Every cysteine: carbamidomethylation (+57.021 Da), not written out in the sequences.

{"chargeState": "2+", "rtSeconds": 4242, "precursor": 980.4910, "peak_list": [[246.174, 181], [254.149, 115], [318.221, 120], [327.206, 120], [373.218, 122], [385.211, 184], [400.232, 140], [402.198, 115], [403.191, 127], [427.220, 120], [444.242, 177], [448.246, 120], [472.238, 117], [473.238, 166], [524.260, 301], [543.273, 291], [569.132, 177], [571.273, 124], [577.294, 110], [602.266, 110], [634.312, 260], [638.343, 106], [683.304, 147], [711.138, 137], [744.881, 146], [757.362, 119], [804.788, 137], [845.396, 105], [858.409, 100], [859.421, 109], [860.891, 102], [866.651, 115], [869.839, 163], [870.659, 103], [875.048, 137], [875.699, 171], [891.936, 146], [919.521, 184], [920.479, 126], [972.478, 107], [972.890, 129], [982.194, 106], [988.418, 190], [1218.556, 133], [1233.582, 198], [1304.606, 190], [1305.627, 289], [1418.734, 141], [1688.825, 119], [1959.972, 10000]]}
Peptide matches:
1. ASLEAAIADAEQRGEMAVK (prob. 0.90)
Elemental formula: C81H138N24O30S
Theoretical neutral mass: 1958.9731 Da
Share of listed intensity explained: 70%
Bonds covered: 8 of 18
Residues the ladder does not order: A1-L3, E4-A5, D9-A10, E11-R13, E15-K19
Marked peaks:
| m/z | ion |
|---|---|
| 254.149 | b3-H2O |
| 444.242 | a5 |
| 472.238 | b5 |
| 524.260 | y9++ |
| 543.273 | b6 |
| 577.294 | y5 |
| 634.312 | y6 |
| 638.343 | b7-H2O |
| 744.881 | y14++ |
| 1233.582 | y11 |
| 1304.606 | y12 |
| 1688.825 | y16 |
| 1959.972 | precursor |

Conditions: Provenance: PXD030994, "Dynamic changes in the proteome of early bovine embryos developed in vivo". The sample originates from Bos taurus. Peptides were generated by digestion with trypsin. The peptides were measured on timsTOF Pro.